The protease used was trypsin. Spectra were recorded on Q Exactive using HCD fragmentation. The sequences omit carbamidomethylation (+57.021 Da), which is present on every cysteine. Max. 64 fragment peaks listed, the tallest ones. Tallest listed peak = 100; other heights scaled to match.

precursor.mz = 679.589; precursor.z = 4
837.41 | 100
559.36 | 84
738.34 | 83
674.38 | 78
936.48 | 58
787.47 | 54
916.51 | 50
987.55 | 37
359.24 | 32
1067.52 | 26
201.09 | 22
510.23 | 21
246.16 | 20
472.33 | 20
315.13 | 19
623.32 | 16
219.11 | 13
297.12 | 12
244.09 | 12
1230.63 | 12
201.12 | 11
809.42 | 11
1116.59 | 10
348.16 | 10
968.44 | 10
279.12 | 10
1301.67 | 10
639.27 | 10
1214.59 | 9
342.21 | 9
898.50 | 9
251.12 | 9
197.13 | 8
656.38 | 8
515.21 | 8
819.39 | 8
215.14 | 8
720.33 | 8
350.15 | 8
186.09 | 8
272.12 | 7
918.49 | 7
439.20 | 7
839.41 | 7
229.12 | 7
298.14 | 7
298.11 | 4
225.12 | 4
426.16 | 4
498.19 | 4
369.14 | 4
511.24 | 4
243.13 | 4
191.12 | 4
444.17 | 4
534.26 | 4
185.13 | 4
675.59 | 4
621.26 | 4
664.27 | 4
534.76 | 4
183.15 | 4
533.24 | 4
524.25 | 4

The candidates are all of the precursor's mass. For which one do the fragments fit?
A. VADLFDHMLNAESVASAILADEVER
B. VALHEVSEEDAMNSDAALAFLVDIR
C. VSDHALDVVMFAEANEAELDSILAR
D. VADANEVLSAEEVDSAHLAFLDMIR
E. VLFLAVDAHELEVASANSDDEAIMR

Answer: C (VSDHALDVVMFAEANEAELDSILAR). b and y ions matched: 1 for A, 1 for B, 20 for C, 2 for D and 0 for E.

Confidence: near certain, 99%
Matched peaks: [(837.41, "b8"), (559.36, "y5"), (738.34, "b7"), (674.38, "y6"), (936.48, "b9"), (787.47, "y7"), (916.51, "y8"), (987.55, "y9"), (359.24, "y3"), (1067.52, "b10"), (201.09, "internal AE"), (510.23, "b5"), (246.16, "y2"), (472.33, "y4"), (315.13, "internal EAN"), (623.32, "b6"), (219.11, "internal FA"), (297.12, "internal EAN-18"), (244.09, "internal NE"), (1230.63, "y11"), (201.12, "internal SI"), (809.42, "a8"), (1116.59, "y10"), (348.16, "internal FAE"), (279.12, "internal MF"), (1301.67, "y12"), (1214.59, "b11"), (342.21, "y3-17"), (898.50, "y8-18"), (251.12, "internal MF-28"), (656.38, "y6-18"), (215.14, "internal EL-28"), (720.33, "b7-18"), (350.15, "internal MFA"), (186.09, "internal AN"), (272.12, "internal AEA"), (439.20, "b4"), (229.12, "internal LD"), (225.12, "internal EL-18"), (243.13, "internal EL"), (191.12, "internal FA-28"), (444.17, "internal EANE"), (534.26, "b10^2+"), (185.13, "internal AL")]